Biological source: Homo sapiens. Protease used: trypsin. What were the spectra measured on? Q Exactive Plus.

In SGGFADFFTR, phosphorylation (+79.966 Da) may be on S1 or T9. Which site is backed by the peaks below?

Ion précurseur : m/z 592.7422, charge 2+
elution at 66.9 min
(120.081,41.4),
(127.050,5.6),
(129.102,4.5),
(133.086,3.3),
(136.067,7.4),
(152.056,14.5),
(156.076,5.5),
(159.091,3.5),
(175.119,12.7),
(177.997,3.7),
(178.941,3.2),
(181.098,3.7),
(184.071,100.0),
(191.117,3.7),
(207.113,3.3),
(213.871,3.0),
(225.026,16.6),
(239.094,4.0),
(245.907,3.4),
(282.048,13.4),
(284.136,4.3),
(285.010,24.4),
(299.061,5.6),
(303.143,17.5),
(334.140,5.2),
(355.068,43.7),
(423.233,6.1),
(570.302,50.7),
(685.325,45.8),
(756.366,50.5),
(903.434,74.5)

Evidence: y4 at 570.302, y6 at 756.366 and y7 at 903.434. Fits S1. Does not fit T9. The modification is assigned to S1: S[Phospho]GGFADFFTR.

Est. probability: 0.99
Peak labels: b3-H3PO4 (184.071), y7 (903.434), y4 (570.302), y6 (756.366), y5 (685.325), imm(F) (120.081), b2 (225.026), b3 (282.048), y1 (175.119), y3 (423.233), b2-H3PO4 (127.050), FAD internal (334.140)